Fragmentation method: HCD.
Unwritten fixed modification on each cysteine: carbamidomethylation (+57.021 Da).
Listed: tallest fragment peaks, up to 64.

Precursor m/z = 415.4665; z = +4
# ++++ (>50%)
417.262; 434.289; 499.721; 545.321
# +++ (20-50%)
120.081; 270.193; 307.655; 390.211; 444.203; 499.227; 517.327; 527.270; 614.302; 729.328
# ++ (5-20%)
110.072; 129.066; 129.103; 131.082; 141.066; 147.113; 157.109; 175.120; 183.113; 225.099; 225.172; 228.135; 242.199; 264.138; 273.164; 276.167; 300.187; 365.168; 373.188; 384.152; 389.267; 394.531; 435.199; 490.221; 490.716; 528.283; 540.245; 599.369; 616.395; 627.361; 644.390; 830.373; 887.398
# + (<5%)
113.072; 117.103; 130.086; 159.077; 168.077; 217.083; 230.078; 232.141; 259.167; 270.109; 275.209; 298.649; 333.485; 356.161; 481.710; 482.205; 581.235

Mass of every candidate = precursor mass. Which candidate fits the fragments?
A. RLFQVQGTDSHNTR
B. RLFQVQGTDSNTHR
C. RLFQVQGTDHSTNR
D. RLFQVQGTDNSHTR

Option A, RLFQVQGTDSHNTR. The b and y ions that match come to 17 for A, 15 for B, 14 for C and 14 for D.

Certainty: near certain, 99%
Ions assigned: imm. H (110.07); imm. F (120.08); int GT-28 (131.08); int GT-18 (141.07); y(1)-18 (157.11); int GT (159.08); y(1) (175.12); int TD (217.08); int SH (225.10); int QV (228.14); a(2) (242.20); y(4)^2 (264.14); b(2) (270.19); b(4)^2 (273.16); y(2) (276.17); y(5)-18^2 (298.65); y(5)^2 (307.66); y(6)-18^2 (356.16); y(6)^2 (365.17); y(3)-17 (373.19); a(3) (389.27); y(3) (390.21); b(3) (417.26); y(8)-18^2 (435.20); y(8)^2 (444.20); y(9)-18^2 (499.23); y(9)-17^2 (499.72); a(4) (517.33); y(4) (527.27); b(4) (545.32); y(5) (614.30); a(5) (616.40); b(5)-17 (627.36); b(5) (644.39); y(6) (729.33); y(7) (830.37); y(8) (887.40)